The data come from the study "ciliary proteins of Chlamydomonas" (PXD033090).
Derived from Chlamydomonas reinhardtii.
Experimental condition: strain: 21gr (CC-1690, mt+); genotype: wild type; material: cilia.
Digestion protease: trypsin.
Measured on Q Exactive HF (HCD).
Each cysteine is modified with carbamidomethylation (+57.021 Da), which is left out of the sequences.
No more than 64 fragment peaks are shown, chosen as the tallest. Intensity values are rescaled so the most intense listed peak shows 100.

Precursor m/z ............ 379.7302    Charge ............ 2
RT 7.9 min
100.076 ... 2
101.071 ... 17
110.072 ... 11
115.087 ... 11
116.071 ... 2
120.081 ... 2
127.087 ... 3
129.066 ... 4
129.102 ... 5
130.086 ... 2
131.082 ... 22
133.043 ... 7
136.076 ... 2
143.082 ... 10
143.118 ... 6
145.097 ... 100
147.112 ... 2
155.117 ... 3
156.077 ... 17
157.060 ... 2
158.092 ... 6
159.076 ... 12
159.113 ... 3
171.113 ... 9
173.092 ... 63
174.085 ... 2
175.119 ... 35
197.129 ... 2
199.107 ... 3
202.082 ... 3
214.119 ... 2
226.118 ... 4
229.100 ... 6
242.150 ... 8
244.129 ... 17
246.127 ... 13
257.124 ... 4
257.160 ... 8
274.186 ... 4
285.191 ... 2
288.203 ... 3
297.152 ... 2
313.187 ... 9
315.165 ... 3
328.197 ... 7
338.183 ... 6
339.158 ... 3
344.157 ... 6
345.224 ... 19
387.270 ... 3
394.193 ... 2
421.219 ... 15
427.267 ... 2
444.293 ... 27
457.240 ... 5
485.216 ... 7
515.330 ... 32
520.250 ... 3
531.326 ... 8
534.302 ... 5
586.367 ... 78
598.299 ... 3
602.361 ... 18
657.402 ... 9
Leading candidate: TAAAVAVR, probability 0.99
Modified residues: none
Mass error: +1.6 ppm
Bond coverage: 7 of 7
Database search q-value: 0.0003
Precursor neutral mass: 757.446 Da
Stretches of unproven order: none
Ions assigned:
- y1+, 175.119
- y2+, 274.186
- y3+, 345.224
- y4+, 444.293
- y5+, 515.330
- y6+, 586.367
- y7+, 657.402
- b2+, 173.092
- b3+, 244.129
- b4+, 315.165
- y1-NH3+, 158.092
- y2-NH3+, 257.160
- y3-NH3+, 328.197
- y4-NH3+, 427.267
- b3-H2O+, 226.118
- b4-H2O+, 297.152
- a2+, 145.097
- int AA-CO, 115.087
- int AA, 143.082
- int AV-CO, 143.118
- int AV, 171.113
- int AAA, 214.119
- int AAV, 242.150
- int AAAV, 313.187